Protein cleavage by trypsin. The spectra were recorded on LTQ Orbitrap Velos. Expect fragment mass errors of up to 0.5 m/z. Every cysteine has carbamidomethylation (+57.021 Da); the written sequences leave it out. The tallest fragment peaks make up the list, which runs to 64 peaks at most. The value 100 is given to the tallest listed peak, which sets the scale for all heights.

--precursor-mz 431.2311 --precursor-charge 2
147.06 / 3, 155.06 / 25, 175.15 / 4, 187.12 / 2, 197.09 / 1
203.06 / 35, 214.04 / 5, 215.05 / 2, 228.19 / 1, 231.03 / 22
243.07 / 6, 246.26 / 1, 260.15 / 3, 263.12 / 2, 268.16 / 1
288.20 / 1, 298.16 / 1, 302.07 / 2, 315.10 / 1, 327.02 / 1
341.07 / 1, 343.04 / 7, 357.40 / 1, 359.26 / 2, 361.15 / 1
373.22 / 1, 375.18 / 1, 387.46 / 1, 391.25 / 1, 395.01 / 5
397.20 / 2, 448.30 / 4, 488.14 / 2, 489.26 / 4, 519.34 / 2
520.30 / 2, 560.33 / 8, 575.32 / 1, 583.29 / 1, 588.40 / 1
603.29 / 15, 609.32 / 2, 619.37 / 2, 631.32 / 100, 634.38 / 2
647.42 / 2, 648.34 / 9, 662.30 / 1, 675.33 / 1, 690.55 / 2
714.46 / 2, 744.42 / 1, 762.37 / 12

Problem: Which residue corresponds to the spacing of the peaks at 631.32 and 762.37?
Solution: The step is 131.05; methionine (M) has residue mass 131.04 and matches it.

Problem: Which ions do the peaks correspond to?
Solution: y1 +K at 147.06 | y4 +NVE at 489.26 | y5 +A at 560.33 | y6 +A at 631.32 | y7 +M at 762.37 | b2 +VM at 231.03 | b3 +A at 302.07 | b2-NH3 at 214.04 | a2 at 203.06

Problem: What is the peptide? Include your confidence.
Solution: VMAANVEK (0.98)

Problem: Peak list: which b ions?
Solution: b2 and b3.